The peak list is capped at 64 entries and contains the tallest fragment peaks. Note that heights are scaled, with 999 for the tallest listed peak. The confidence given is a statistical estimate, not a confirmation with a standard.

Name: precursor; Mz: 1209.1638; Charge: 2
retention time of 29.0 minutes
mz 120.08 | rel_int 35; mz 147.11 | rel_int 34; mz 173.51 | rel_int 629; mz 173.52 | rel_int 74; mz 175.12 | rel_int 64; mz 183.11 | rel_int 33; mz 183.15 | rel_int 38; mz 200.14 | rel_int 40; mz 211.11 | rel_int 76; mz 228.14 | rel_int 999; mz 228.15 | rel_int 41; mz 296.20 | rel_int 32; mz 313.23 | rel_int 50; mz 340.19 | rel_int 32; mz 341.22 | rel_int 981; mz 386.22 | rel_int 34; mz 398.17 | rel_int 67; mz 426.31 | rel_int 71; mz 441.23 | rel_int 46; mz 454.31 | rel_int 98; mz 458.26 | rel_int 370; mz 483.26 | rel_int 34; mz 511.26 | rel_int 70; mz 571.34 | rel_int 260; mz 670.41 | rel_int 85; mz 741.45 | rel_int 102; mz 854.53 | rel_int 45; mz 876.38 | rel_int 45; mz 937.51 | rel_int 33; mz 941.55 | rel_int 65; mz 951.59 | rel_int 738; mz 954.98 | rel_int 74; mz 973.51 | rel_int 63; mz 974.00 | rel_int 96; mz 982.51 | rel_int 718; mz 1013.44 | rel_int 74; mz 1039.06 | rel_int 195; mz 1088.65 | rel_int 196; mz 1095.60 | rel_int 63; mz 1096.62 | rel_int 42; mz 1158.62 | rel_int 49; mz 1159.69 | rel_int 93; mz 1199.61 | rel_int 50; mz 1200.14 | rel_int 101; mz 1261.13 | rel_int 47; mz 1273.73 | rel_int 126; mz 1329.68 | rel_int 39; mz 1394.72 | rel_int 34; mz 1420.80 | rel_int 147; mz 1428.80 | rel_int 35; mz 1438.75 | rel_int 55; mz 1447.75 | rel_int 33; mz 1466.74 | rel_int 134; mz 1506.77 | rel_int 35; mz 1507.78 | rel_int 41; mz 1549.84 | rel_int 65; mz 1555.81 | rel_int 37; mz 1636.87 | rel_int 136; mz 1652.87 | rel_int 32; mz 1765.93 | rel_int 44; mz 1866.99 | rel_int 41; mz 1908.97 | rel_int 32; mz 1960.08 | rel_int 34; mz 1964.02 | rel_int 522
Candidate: LNILPTESEFNAHPLAVLPWR (prob. 99%)
Formula: C113H173N29O30
Calculated mass: 2416.2903 Da
Mass error: +9.4 ppm
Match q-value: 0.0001
From protein: Methylenetetrahydrofolate reductase 2 (MET13, P53128)
Protein positions: 297-317
Taxon: Saccharomyces cerevisiae
Residues whose order the peaks leave open: L1-N2, P5-T6, P19-W20
Annotation:
- 120.08: imm(F)
- 175.12: y(1)
- 200.14: a(2)
- 211.11: b(2)-17
- 228.14: b(2)
- 313.23: a(3)
- 341.22: b(3)
- 426.31: a(4)
- 441.23: y(3)-17
- 454.31: b(4)
- 458.26: y(3)
- 571.34: y(4)
- 670.41: y(5)
- 741.45: y(6)
- 854.53: y(7)
- 951.59: y(8)
- 973.51: y(17)-18(2+)
- 974.00: y(17)-17(2+)
- 982.51: y(17)(2+)
- 1039.06: y(18)(2+)
- 1088.65: y(9)
- 1095.60: y(19)(2+)
- 1159.69: y(10)
- 1273.73: y(11)
- 1329.68: b(12)
- 1420.80: y(12)
- 1438.75: a(13)
- 1466.74: b(13)
- 1549.84: y(13)
- 1636.87: y(14)
- 1765.93: y(15)
- 1960.08: b(18)
- 1964.02: y(17)

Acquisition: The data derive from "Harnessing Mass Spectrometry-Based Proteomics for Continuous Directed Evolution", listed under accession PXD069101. Source organism: Saccharomyces cerevisiae. Conditions of this sample: method: nano C18 LC, Orbitrap Fusion DDA, label-free. The digest was prepared with trypsin. The fragments were produced by HCD.